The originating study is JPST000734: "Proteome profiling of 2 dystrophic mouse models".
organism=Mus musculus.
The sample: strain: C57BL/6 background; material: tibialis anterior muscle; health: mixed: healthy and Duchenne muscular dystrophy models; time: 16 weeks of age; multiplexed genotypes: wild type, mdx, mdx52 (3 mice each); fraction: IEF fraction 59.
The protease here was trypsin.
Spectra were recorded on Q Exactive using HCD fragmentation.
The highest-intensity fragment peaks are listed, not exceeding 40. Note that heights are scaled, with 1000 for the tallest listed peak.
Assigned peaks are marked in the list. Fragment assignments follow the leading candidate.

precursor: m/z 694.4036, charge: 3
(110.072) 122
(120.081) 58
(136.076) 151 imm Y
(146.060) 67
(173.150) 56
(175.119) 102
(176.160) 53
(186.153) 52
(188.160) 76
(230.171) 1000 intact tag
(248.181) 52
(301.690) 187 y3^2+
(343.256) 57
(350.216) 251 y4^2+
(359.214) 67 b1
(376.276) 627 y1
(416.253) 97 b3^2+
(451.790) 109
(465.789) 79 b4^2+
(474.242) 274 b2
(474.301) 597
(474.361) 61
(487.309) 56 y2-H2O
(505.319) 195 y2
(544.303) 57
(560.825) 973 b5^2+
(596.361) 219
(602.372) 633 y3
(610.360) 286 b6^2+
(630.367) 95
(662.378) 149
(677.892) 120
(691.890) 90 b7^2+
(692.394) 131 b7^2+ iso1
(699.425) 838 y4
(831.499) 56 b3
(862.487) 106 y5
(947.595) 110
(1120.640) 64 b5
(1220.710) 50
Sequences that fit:
1) [TMT6plex]-EDK[TMT6plex]VW[Trp->Kynurenin]VYPPEK[TMT6plex] (probable, 90%)
PTMs: a TMT 6/10/11-plex tag on the N-terminus, a TMT 6/10/11-plex tag on K3, oxidation to kynurenine on W5 and a TMT 6/10/11-plex tag on K11
Chemical formula: C89[13C]12H156N17[15N]3O26
Calculated mass: 2080.1813 Da
Precursor mass error: +3.7 ppm
Matched intensity: 73%
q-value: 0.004
Neutral mass: 2080.189 Da
Residues the ladder does not order: none